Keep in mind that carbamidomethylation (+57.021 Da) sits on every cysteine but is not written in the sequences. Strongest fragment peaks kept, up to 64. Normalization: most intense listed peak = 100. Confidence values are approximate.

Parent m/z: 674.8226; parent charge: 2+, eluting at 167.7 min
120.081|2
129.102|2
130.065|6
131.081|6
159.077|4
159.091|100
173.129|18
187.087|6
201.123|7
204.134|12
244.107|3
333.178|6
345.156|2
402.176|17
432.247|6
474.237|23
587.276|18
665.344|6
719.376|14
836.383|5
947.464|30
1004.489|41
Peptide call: SAWGPMGMVVEGK (very high, 99%)
Modifications: none; Chemical formula: C59H93N15O17S2; Theoretical neutral mass: 1347.6315 Da; Mass error: -0.7 ppm; Share of listed intensity explained: 85%; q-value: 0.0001; Species: Pseudomonas putida
Interpreted peaks: y2 = 204.134 | y3 = 333.178 | y4 = 432.247 | y7 = 719.376 | y9 = 947.464 | y9 2+ = 474.237 | y10 = 1004.489 | b2 = 159.077 | b3 = 345.156 | b4 = 402.176 | y1-H2O = 129.102 | y11-NH3 2+ = 587.276 | a2 = 131.081 | int(WG) = 244.107 | Imm-W = 159.091

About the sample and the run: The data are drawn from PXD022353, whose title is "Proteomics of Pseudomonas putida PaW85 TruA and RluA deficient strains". The sample under study is from Pseudomonas putida KT2440. Recorded for this sample: strain: PaW85 (KT2440 isogenic); material: whole cells; genotype: truA deletion; medium: M9 glucose + casamino acids; time: mid-log phase. The digesting enzyme was trypsin. Recorded on LTQ Orbitrap XL.